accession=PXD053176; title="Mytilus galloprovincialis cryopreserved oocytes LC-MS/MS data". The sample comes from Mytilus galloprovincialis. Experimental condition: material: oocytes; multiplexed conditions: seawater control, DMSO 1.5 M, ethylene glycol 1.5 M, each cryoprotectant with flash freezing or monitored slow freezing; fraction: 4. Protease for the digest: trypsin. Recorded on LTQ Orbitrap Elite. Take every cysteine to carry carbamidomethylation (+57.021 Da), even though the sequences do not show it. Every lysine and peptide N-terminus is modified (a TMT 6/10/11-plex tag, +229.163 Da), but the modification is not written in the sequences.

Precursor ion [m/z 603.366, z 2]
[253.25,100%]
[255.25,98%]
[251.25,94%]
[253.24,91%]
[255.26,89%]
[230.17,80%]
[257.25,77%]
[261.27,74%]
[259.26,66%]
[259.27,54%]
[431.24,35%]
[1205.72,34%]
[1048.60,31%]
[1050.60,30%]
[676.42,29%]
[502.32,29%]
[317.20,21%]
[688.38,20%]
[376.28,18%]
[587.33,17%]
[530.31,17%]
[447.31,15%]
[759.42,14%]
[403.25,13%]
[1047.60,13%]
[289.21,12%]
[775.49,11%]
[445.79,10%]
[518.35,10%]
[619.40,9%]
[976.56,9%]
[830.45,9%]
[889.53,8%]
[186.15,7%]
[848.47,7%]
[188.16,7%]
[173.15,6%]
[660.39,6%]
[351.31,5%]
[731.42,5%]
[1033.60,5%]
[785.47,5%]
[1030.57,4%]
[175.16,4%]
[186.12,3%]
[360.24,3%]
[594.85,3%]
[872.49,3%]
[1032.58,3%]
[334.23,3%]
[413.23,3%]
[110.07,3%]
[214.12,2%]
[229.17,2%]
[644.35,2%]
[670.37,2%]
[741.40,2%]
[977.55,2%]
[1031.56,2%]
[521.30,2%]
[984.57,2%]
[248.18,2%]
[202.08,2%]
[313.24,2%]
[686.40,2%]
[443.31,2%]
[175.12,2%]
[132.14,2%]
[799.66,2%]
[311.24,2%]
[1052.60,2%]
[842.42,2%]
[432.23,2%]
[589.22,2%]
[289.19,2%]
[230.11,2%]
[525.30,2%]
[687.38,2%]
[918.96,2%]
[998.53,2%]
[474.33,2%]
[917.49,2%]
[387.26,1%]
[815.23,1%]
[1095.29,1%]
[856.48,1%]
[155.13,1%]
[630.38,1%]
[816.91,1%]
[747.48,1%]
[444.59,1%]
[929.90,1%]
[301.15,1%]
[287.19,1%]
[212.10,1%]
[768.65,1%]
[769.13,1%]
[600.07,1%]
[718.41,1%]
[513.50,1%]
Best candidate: SNVGTAAK, probability 99%
PTMs: only the fixed ones; Calculated mass: 1204.7181 Da; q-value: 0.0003; Protein match: Chloride channel CLIC-like protein 1 (MGAL_10B042847, A0A8B6F3W1); Observed mass: 1204.717 Da
Peak labels: 212.10 internal GTA-H2O, 230.11 internal GTA, 230.17 tag ion, 289.21 a1, 301.15 internal GTAA, 317.20 b1, 376.28 y1, 403.25 a2, 413.23 b2-H2O, 431.24 b2, 447.31 y2, 502.32 a3, 518.35 y3, 530.31 b3, 587.33 b4, 594.85 precursor-NH3(2+), 619.40 y4, 660.39 a5, 670.37 b5-H2O, 676.42 y5, 688.38 b5, 731.42 a6, 741.40 b6-H2O, 759.42 b6, 775.49 y6, 830.45 b7, 889.53 y7, 1205.72 precursor